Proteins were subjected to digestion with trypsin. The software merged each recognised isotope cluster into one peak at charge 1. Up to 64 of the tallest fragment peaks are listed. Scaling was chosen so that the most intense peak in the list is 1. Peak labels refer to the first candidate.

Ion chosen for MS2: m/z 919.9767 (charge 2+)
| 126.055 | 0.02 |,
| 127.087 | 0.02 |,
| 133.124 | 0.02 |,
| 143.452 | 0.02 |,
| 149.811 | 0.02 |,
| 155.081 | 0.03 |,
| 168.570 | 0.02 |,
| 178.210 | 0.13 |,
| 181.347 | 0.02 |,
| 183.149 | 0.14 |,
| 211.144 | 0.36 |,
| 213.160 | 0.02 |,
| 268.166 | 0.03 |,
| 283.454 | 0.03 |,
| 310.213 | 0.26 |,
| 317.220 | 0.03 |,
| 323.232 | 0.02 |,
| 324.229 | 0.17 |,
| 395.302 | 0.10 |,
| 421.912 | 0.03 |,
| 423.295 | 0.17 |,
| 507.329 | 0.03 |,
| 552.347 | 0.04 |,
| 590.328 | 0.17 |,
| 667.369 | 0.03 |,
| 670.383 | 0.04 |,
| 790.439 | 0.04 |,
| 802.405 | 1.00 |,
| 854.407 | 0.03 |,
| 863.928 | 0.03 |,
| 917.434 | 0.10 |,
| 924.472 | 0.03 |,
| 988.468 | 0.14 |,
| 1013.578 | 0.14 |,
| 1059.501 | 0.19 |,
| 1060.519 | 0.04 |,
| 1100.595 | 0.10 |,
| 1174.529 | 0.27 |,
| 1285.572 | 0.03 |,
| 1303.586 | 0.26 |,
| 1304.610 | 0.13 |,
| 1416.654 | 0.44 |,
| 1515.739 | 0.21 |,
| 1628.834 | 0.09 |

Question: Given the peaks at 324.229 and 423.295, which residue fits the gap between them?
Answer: With a residue mass of 99.068, valine (V) matches the gap of 99.066.

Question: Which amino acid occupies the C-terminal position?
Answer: That is arginine (R).

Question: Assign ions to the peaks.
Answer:
* 590.328 = y5+
* 802.405 = y7+ +PD
* 917.434 = y8+ +D
* 988.468 = y9+ +A
* 1059.501 = y10+ +A
* 1174.529 = y11+ +D
* 1303.586 = y12+ +E
* 1416.654 = y13+ +L
* 1515.739 = y14+ +V
* 1628.834 = y15+ +L
* 211.144 = b2+ +IP
* 324.229 = b3+ +L
* 423.295 = b4+ +V
* 1285.572 = y12-H2O+
* 183.149 = a2+
* 395.302 = a4+
* 213.160 = internal-LV
* 310.213 = internal-PLV
* 667.369 = internal-PLVLED

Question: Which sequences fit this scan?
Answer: IPLVLEDAADPDTLSNR
Confidence in the match: 0.99

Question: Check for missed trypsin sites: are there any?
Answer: There are none.